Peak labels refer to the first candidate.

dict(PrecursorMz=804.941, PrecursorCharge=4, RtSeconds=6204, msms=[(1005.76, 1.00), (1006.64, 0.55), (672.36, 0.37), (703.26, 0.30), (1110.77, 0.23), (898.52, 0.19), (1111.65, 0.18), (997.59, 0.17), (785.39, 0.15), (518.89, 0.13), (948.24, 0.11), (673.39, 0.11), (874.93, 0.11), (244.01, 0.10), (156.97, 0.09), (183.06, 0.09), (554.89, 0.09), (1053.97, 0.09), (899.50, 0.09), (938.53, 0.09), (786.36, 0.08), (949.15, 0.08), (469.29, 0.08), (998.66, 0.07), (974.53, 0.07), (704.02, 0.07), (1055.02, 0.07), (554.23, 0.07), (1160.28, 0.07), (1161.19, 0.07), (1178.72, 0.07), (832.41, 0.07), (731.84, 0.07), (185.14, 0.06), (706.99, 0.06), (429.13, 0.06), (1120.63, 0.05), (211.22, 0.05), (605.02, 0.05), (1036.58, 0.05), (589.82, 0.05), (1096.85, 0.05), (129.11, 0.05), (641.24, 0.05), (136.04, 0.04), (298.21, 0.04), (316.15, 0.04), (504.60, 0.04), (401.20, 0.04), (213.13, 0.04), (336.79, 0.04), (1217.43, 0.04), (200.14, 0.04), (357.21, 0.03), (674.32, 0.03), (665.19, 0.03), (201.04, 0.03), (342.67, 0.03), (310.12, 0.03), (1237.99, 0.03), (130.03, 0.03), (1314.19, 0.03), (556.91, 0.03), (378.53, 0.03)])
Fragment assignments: 244.01 (y2 +PK), 357.21 (y3 +L), 672.36 (y6 +PCD), 336.79 (y6^2), 785.39 (y7 +L), 898.52 (y8 +L), 997.59 (y9 +V), 469.29 (b9^2), 1036.58 (b10 +V), 518.89 (b10^2), 1178.72 (b12 +AA), 589.82 (b12^2), 706.99 (b14^2 +PH), 874.93 (b17^2 +STF), 948.24 (b18^2 +F), 1005.76 (b19^2 +D), 1053.97 (b20^2 +P), 703.26 (b20^3), 1160.28 (b22^2 +IV), 129.11 (y1-H2O), 298.21 (b3-NH3), 1110.77 (y10 or b21^2), 673.39 (y6 M+1), 786.36 (y7 M+1), 899.50 (y8 M+1), 998.66 (y9 M+1)
Potential peptides:
#1 ASRLEAPVLVAAPHSTFFDPIVLLPCDLPK | high
Calculated monoisotopic mass: 3215.7417 Da | Matched intensity: 59% | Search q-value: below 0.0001

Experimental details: Origin (species): Mus musculus. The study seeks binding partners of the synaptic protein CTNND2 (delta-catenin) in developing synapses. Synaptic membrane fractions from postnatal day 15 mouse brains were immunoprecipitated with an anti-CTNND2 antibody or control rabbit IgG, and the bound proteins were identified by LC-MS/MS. Recorded for this sample: strain: Swiss; material: brain synaptic membrane fraction; time: postnatal day 15. The proteins were cleaved with trypsin. Instrument = Orbitrap Fusion; fragmentation = HCD. Fragment masses are of low resolution, good to about 0.5 m/z.